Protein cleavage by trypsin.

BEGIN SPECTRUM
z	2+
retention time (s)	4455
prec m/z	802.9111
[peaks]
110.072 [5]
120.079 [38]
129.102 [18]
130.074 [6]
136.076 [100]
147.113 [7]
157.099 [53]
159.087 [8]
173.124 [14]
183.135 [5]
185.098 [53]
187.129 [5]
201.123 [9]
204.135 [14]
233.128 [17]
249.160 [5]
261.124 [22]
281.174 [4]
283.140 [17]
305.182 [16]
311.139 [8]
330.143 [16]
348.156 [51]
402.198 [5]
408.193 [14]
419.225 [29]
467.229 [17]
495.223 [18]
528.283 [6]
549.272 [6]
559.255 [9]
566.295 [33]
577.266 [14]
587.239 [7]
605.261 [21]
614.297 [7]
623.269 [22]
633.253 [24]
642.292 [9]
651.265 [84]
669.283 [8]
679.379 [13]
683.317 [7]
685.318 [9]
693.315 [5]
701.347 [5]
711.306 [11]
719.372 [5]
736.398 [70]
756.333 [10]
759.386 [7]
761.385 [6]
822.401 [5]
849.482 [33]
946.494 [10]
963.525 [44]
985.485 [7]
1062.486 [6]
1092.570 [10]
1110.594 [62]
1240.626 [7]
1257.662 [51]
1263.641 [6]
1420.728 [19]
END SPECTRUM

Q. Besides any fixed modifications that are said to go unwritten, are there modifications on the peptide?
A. No reportable modification.

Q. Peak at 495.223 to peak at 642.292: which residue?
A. The gap comes to 147.069. The residue that fits is phenylalanine (F), residue mass 147.068.

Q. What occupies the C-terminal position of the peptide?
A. It is lysine (K).

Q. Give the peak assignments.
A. [(136.08, "imm(Y)"), (736.40, "y7"), (1110.59, "y10"), (157.10, "a2"), (348.16, "b3"), (1257.66, "y11"), (963.53, "y9"), (120.08, "imm(F)"), (566.30, "y5"), (849.48, "y8"), (419.23, "y4"), (261.12, "internal PY"), (1420.73, "y12"), (495.22, "b4"), (129.10, "y1-H2O"), (233.13, "internal PY-CO"), (467.23, "a4"), (330.14, "b3-H2O"), (305.18, "y3"), (408.19, "internal PYF"), (204.14, "y2"), (679.38, "y6"), (946.49, "y9-NH3"), (756.33, "b6"), (642.29, "b5"), (311.14, "internal YF"), (614.30, "a5"), (1240.63, "y11-NH3"), (759.39, "y13++"), (147.11, "y1"), (549.27, "y5-NH3"), (719.37, "y7-NH3"), (402.20, "y4-NH3")]

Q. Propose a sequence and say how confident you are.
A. SPYFFNLGLFNTGK - 99%

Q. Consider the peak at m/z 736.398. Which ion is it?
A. Ion: y7. m/z: 736.398. Corresponds to the last 7 residues (GLFNTGK), charge 1+.

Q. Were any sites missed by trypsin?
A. Missed sites: 0.